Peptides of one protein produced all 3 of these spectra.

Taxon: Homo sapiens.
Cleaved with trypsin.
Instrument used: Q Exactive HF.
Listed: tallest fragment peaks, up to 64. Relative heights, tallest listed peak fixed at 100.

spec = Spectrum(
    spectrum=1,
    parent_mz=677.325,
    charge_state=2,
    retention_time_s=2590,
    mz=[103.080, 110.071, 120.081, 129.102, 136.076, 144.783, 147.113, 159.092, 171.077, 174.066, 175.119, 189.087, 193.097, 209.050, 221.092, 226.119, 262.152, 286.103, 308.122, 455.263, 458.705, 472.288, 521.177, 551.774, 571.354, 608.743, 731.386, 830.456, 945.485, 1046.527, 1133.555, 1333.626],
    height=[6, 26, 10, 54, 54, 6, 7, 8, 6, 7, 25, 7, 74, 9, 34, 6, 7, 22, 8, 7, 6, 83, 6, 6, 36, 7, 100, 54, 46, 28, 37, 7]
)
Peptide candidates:
- GYSTDVC(cam)VPISR: 0.99
Peak assignments: [(731.39, "y6"), (472.29, "y4"), (193.10, "a2"), (136.08, "Y immonium"), (830.46, "y7"), (945.49, "y8"), (1133.56, "y10"), (571.35, "y5"), (221.09, "b2"), (1046.53, "y9"), (175.12, "y1"), (308.12, "b3"), (262.15, "y2"), (455.26, "y4-NH3"), (189.09, "internal-ST"), (171.08, "internal-ST-H2O")]

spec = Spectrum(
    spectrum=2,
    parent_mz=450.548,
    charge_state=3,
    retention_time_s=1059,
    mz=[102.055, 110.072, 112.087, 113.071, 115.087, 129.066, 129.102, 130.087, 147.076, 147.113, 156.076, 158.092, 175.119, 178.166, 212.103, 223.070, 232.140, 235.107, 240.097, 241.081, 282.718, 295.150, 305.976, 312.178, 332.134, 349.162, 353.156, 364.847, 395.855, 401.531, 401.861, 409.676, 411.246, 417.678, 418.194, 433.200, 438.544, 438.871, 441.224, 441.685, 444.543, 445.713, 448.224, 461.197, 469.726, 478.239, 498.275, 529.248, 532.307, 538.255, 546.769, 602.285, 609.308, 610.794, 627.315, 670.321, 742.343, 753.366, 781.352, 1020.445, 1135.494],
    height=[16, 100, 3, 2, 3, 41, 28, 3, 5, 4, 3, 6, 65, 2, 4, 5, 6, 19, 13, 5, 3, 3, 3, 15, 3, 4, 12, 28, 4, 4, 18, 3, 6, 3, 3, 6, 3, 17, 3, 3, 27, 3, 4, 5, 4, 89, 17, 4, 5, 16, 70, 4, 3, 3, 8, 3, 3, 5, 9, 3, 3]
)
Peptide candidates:
- EQHGRDESVHR: 0.99
Peak assignments: [(110.07, "H immonium"), (478.24, "y8 2+"), (546.77, "y9 2+"), (175.12, "y1"), (364.85, "y9 3+"), (444.54, "p-H2O 3+"), (498.28, "y4"), (538.26, "y9-NH3 2+"), (102.06, "a1"), (312.18, "y2"), (240.10, "b2-H2O"), (353.16, "b6-H2O 2+"), (627.32, "y5"), (158.09, "y1-NH3"), (411.25, "y3"), (461.20, "b8-H2O 2+"), (241.08, "b2-NH3"), (469.73, "y8-NH3 2+"), (602.29, "y10-NH3 2+"), (112.09, "R-NH3 immonium"), (1020.45, "b9-H2O"), (742.34, "y6"), (295.15, "y2-NH3"), (417.68, "b7-H2O 2+"), (609.31, "y5-H2O"), (610.79, "y10 2+")]

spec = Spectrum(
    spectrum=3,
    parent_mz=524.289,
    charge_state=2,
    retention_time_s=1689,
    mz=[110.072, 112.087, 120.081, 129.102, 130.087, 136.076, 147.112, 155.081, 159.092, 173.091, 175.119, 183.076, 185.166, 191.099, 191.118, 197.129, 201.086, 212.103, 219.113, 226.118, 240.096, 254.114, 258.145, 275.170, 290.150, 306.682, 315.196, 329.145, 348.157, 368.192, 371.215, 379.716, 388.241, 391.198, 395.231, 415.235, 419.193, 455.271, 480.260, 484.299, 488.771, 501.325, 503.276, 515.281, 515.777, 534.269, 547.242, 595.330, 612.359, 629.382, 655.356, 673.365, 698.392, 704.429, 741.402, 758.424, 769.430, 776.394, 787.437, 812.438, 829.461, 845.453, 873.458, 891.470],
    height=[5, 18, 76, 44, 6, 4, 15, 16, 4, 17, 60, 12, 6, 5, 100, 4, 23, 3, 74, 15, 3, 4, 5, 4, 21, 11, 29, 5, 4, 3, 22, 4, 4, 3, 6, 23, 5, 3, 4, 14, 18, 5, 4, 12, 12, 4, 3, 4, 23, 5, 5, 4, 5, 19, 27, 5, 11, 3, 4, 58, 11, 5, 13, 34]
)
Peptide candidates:
- AFAEQLGRR: 0.99
Peak assignments: [(191.12, "a2"), (120.08, "F immonium"), (219.11, "b2"), (175.12, "y1"), (812.44, "y7-NH3"), (315.20, "y5 2+"), (741.40, "y6-NH3"), (612.36, "y5-NH3"), (201.09, "internal-AE"), (415.24, "y7 2+"), (371.22, "y3-NH3"), (290.15, "b3"), (112.09, "R-NH3 immonium"), (488.77, "y8 2+"), (173.09, "internal-AE-CO"), (484.30, "y4-NH3"), (873.46, "b8"), (515.78, "p-NH3 2+"), (515.28, "p-H2O 2+"), (183.08, "internal-AE-H2O"), (829.46, "y7"), (306.68, "y5-NH3 2+"), (329.15, "internal-AEQ"), (501.33, "y4"), (758.42, "y6"), (419.19, "b4"), (629.38, "y5"), (388.24, "y3"), (379.72, "y6 2+"), (480.26, "y8-NH3 2+"), (348.16, "internal-FAE"), (455.27, "internal-QLGR"), (391.20, "a4")]

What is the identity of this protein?
Probable D-lactate dehydrogenase, mitochondrial (LDHD, Q86WU2).

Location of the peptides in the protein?
EQHGRDESVHR (52-62), GYSTDVCVPISR (386-397), AFAEQLGRR (446-454).

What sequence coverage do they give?
32 of 507 residues; coverage 6%.